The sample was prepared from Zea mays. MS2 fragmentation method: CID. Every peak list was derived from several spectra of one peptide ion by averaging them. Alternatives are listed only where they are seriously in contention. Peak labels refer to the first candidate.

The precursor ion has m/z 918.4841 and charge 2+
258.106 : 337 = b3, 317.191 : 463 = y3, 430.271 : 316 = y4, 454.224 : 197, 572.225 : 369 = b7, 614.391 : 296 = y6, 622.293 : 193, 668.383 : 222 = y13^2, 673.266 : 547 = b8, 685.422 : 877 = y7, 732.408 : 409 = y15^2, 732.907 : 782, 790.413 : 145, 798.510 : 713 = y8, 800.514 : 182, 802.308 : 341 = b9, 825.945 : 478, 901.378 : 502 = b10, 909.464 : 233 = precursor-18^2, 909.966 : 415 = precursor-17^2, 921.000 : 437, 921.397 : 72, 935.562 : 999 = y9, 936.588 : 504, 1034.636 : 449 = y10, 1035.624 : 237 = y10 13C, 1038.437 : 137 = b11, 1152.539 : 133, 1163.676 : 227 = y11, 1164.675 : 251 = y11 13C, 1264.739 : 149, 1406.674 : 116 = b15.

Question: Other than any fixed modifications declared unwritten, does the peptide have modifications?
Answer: The answer is no.

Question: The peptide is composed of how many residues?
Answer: Number of residues: 19.

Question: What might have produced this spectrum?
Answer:
  GEADAGATEVHLAALLAAR [99%]